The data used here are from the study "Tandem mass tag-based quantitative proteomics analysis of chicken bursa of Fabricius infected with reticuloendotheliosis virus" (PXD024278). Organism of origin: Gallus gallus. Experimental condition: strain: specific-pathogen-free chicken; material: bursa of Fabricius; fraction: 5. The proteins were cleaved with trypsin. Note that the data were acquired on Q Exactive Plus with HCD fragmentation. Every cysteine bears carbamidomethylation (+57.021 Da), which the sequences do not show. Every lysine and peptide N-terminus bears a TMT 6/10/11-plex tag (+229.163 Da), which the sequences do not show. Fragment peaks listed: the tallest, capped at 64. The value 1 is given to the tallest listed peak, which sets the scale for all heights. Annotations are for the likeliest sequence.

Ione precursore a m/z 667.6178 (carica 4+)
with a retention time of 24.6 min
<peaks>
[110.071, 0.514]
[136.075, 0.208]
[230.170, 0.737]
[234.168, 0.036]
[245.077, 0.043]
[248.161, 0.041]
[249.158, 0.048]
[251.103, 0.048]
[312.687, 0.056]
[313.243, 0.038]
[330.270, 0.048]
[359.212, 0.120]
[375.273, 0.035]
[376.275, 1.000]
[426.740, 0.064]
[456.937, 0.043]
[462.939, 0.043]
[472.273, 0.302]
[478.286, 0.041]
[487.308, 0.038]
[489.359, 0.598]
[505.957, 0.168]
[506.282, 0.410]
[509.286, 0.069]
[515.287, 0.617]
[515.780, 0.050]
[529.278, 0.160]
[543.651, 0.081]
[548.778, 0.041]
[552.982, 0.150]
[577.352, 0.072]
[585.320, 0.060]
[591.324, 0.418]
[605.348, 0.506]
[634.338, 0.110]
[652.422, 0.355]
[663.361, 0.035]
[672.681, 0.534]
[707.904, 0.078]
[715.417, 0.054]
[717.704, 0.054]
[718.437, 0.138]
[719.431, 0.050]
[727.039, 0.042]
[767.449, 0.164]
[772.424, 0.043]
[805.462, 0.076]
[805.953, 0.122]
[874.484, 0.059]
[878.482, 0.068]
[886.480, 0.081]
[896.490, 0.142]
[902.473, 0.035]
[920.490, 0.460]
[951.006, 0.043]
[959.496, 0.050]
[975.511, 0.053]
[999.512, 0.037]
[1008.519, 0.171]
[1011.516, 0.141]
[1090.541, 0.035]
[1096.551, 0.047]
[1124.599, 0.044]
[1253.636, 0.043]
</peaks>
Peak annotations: 376.28 [y(1)]; 489.36 [y(2)]; 652.42 [y(3)]; 767.45 [y(4)]; 896.49 [y(5)]; 1011.52 [y(6)]; 1124.60 [y(7)]; 1253.64 [y(8)]; 805.95 [y(9)++]; 874.48 [y(10)++]; 975.51 [y(12)++]; 359.21 [b(1)]; 506.28 [b(2)]; 605.35 [b(3)]; 718.44 [b(4)]; 805.46 [b(5)]; 920.49 [b(6)]; 529.28 [b(7)++]; 707.90 [b(8)++]; 472.27 [b(8)+++]; 772.42 [b(9)++]; 515.29 [b(9)+++]; 552.98 [b(10)+++]; 886.48 [b(11)++]; 591.32 [b(11)+++]; 951.01 [b(12)++]; 634.34 [b(12)+++]; 1008.52 [b(13)++]; 672.68 [b(13)+++]; 727.04 [b(14)+++]; 878.48 [y(5)-H2O]; 902.47 [b(6)-H2O]; 999.51 [b(13)-H2O++]; 478.29 [a(2)]; 577.35 [a(3)]; 663.36 [parent-NH3++++]; 245.08 [int. DE]; 487.31 [int. KE]; 715.42 [int. KELD]; 110.07 [immonium H]; 136.08 [immonium Y]; 230.17 [cleaved tag]
Match: EFVISDHKELDEDYIK
Assignment confidence: 0.99
Close rivals: none in contention
Modified residues: only the fixed ones
Chemical formula: C113[13C]12H194N23[15N]3O37
Calculated monoisotopic mass: 2666.4412 Da
Error: +0.3 ppm
Protein: Coactosin-like protein (COTL1, C7G537)
Residues: 111-126
Species: Gallus gallus
Precursor neutral mass: 2666.442 Da
Order not shown by the fragments: none